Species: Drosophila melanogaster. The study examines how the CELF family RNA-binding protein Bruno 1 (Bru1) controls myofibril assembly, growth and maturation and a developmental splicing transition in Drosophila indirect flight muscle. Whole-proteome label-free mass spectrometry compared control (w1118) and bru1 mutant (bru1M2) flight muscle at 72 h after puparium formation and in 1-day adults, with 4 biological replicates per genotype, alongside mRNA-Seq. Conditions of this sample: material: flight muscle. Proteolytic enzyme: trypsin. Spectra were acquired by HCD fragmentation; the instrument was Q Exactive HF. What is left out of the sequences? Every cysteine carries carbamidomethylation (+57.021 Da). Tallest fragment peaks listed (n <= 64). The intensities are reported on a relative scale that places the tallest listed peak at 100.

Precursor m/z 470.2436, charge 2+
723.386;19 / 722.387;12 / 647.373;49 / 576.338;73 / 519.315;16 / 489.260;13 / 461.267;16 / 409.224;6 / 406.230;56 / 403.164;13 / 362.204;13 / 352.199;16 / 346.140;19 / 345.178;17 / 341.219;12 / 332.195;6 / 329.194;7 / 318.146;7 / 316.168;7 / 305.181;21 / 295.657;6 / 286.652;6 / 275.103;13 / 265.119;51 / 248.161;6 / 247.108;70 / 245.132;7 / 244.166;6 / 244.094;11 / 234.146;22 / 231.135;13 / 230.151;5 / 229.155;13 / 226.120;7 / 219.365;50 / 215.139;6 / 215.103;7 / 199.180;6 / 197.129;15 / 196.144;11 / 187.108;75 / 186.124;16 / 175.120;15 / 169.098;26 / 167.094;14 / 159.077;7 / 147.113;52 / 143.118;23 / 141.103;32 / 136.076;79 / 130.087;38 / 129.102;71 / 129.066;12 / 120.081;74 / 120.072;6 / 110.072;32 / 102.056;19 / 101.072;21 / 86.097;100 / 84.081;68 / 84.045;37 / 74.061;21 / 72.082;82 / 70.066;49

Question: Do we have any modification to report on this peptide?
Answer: Negative.

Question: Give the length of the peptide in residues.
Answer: 9 residues.

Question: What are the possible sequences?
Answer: EYAGLTGTK
Confidence in the match: 0.99

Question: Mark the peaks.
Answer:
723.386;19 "unassigned" / 722.387;12 "unassigned" / 647.373;49 "y(7)" / 576.338;73 "y(6)" / 519.315;16 "y(5)" / 489.260;13 "unassigned" / 461.267;16 "unassigned" / 409.224;6 "unassigned" / 406.230;56 "y(4)" / 403.164;13 "b(4)-H2O" / 362.204;13 "unassigned" / 352.199;16 "unassigned" / 346.140;19 "b(3)-H2O" / 345.178;17 "unassigned" / 341.219;12 "unassigned" / 332.195;6 "unassigned" / 329.194;7 "unassigned" / 318.146;7 "unassigned" / 316.168;7 "unassigned" / 305.181;21 "y(3)" / 295.657;6 "unassigned" / 286.652;6 "unassigned" / 275.103;13 "b(2)-H2O" / 265.119;51 "a(2)" / 248.161;6 "y(2)" / 247.108;70 "unassigned" / 245.132;7 "unassigned" / 244.166;6 "unassigned" / 244.094;11 "unassigned" / 234.146;22 "unassigned" / 231.135;13 "y(2)-NH3" / 230.151;5 "y(2)-H2O" / 229.155;13 "unassigned" / 226.120;7 "unassigned" / 219.365;50 "unassigned" / 215.139;6 "unassigned" / 215.103;7 "unassigned" / 199.180;6 "unassigned" / 197.129;15 "unassigned" / 196.144;11 "unassigned" / 187.108;75 "unassigned" / 186.124;16 "unassigned" / 175.120;15 "unassigned" / 169.098;26 "unassigned" / 167.094;14 "unassigned" / 159.077;7 "unassigned" / 147.113;52 "y(1)" / 143.118;23 "unassigned" / 141.103;32 "unassigned" / 136.076;79 "Y immonium" / 130.087;38 "y(1)-NH3" / 129.102;71 "y(1)-H2O" / 129.066;12 "unassigned" / 120.081;74 "unassigned" / 120.072;6 "unassigned" / 110.072;32 "unassigned" / 102.056;19 "a(1)" / 101.072;21 "unassigned" / 86.097;100 "L/I immonium" / 84.081;68 "K-NH3 immonium" / 84.045;37 "E-H2O immonium" / 74.061;21 "T immonium" / 72.082;82 "unassigned" / 70.066;49 "unassigned"